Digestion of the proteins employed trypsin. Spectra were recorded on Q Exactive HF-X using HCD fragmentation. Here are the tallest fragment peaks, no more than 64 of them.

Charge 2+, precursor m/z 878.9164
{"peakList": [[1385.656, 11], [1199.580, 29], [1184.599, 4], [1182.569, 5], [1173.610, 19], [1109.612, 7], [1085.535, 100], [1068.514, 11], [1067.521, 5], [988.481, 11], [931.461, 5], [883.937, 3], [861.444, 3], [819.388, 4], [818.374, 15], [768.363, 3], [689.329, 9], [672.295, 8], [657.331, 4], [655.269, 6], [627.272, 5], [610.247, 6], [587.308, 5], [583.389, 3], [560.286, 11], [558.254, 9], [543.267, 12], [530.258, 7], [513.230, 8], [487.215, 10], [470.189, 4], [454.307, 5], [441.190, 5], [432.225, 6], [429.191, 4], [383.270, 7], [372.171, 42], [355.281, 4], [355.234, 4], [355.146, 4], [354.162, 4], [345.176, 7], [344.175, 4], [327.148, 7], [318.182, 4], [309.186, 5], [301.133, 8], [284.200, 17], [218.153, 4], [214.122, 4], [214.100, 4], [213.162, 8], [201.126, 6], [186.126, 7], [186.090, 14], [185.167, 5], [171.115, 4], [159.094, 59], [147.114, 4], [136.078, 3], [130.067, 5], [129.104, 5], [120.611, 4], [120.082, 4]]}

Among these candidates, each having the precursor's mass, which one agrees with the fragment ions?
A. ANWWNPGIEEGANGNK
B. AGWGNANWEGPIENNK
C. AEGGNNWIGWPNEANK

It's A: ANWWNPGIEEGANGNK.

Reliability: 99%
Assignments: 1085.535 y11 | 159.094 Imm-W | 372.171 b3 | 1199.580 y12 | 818.374 y8 | 186.090 b2 | 543.267 y11++ | 1385.656 y13 | 560.286 y6 | 988.481 y10 | 1068.514 y11-NH3 | 487.215 internal NWW | 689.329 y7 | 558.254 b4 | 301.133 internal NW | 672.295 b5 | 530.258 a4 | 432.225 y4 | 655.269 b5-NH3 | 129.104 y1-H2O | 1067.521 y11-H2O | 931.461 y9 | 355.146 b3-NH3 | 147.114 y1 | 354.162 b3-H2O | 318.182 y3 | 171.115 internal GI | 344.175 a3